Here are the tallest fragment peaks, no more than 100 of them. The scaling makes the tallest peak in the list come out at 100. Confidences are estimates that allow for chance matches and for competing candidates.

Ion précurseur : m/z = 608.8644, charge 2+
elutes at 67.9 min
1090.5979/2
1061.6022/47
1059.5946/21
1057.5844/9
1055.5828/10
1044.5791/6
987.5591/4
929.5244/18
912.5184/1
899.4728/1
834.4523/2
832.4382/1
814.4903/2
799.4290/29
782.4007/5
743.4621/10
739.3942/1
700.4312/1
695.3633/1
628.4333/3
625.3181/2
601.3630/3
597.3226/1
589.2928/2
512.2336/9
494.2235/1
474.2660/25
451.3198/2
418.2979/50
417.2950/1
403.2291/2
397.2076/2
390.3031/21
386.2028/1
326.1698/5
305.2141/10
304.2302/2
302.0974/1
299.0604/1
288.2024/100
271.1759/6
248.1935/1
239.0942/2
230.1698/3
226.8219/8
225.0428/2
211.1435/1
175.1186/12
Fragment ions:
| m/z | ion |
|---|---|
| 175.12 | y1 +R |
| 288.20 | y2 +L |
| 403.23 | y3 +D |
| 474.27 | y4 +A |
| 589.29 | y5 +D |
| 799.43 | y7 +PL |
| 418.30 | b1 +[TMTpro]-I |
| 628.43 | b3 +PL |
| 743.46 | b4 +D |
| 814.49 | b5 +A |
| 929.52 | b6 +D |
| 271.18 | y2-NH3 |
| 386.20 | y3-NH3 |
| 782.40 | y7-NH3 |
| 390.30 | a1 |
| 211.14 | PL internal |
| 302.10 | DAD internal |
| 326.17 | PLD internal |
| 397.21 | PLDA internal |
| 512.23 | PLDAD internal |
| 625.32 | PLDADL internal |
| 305.21 | intact tag |
Top hit: [TMTpro]-IPLDADLR
Conf.: 0.99
Could also be: n/a
Monoisotopic mass: 1215.7148 Da | Precursor mass error: -0.4 ppm | Matched intensity: 70% | Bonds covered: 6 of 7 | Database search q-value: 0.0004 | Observed mass: 1215.714 Da | Order not shown by the fragments: P2-L3

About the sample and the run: Protease for the digest: trypsin. Spectrometer: Orbitrap Fusion Lumos.